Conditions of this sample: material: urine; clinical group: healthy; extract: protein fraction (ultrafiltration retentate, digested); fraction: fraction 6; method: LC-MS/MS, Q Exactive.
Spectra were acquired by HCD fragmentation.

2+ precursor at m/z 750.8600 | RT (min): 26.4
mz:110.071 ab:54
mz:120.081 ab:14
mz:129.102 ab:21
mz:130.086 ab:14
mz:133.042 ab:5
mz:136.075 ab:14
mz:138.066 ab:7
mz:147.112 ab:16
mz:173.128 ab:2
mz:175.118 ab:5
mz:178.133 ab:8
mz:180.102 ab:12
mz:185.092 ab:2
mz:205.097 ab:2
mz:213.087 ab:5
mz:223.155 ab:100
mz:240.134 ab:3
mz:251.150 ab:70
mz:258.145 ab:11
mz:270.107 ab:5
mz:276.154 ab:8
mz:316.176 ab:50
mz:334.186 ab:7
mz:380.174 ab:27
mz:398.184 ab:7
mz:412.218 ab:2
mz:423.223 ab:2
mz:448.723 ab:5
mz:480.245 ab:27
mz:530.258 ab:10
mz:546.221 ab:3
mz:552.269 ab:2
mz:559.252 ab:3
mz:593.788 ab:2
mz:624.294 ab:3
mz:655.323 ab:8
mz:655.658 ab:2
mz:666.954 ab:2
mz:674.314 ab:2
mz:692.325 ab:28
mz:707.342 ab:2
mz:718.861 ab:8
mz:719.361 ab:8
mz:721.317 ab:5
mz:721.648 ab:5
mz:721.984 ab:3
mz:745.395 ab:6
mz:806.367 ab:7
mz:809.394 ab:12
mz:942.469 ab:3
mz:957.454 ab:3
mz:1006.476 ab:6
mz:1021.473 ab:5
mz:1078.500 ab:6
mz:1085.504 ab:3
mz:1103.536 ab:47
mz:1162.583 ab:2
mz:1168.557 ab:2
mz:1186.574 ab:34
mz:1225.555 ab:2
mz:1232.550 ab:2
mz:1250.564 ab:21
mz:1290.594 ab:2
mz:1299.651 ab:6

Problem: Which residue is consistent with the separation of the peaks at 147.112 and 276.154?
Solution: That is a gap of 129.042, so it matches glutamate (E) (residue mass 129.043).

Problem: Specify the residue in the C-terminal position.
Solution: K (lysine).

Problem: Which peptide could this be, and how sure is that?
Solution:
1. HIM(+15.99)PSLNPDGFEK (confidence 99%)

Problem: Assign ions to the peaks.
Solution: imm H = 110.071, imm F = 120.081, y1-H2O = 129.102, y1-NH3 = 130.086, y1 = 147.112, internal-PS = 185.092, internal-GF = 205.097, internal-PD = 213.087, a2 = 223.155, b2 = 251.150, y2-H2O = 258.145, internal-PDG = 270.107, y2 = 276.154, b3-CH4SO = 334.186, b3-H2O = 380.174, b3 = 398.184, internal-PSLN = 412.218, y3 = 423.223, y4 = 480.245, internal-PDGFE = 546.221, y10²⁺ = 552.269, internal-PSLNPD = 624.294, y6-H2O = 674.314, y6 = 692.325, p-CH4SO²⁺ = 718.861, p-CH4SO²⁺ 13C = 719.361, b7-CH4SO = 745.395, y7 = 806.367, b7 = 809.394, y9 = 1006.476, b9 = 1021.473, b10 = 1078.500, y10 = 1103.536, y11-CH4SO = 1186.574, b11 = 1225.555, y11-H2O = 1232.550, y11 = 1250.564, y12-CH4SO = 1299.651